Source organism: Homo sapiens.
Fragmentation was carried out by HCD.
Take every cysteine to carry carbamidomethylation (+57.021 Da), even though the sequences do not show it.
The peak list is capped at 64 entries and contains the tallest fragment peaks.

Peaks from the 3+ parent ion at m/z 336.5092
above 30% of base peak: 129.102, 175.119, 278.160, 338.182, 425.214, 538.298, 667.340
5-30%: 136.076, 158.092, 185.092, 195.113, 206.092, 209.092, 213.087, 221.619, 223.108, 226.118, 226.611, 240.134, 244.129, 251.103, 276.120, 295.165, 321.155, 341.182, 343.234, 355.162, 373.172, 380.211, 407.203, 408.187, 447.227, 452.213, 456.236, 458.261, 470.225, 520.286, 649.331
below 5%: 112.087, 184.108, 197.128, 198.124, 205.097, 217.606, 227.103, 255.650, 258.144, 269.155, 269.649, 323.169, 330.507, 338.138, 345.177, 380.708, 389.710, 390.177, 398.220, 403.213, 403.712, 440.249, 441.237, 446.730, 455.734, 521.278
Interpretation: PDKELSYR [99%]
Modifications: none | Formula: C44H70N12O15 | Precursor error: -2.6 ppm | Explained intensity: 68% | Source protein: Cyclin-T1 (CCNT1, O60563) | Taxon: Homo sapiens | Precursor neutral mass: 1006.506 Da
Ions assigned: 175.119: y1 +R | 338.182: y2 +Y | 425.214: y3 +S | 538.298: y4 +L | 667.340: y5 +E | 398.220: y6++ +K | 455.734: y7++ +D | 213.087: b2 +PD | 341.182: b3 +K | 470.225: b4 +E | 158.092: y1-NH3 | 321.155: y2-NH3 | 407.203: y3-H2O | 408.187: y3-NH3 | 520.286: y4-H2O | 649.331: y5-H2O | 389.710: y6-NH3++ | 446.730: y7-H2O++ | 323.169: b3-H2O | 452.213: b4-H2O | 226.611: b4-H2O++ | 227.103: b4-NH3++ | 185.092: a2 | 330.507: prec-H2O+++ | 223.108: internal-SY-CO | 240.134: internal-KE-H2O | 244.129: internal-DK | 251.103: internal-SY | 258.144: internal-KE | 355.162: internal-DKE-H2O | 373.172: internal-DKE | 458.261: internal-KELS | 112.087: imm(R-NH3) | 136.076: imm(Y)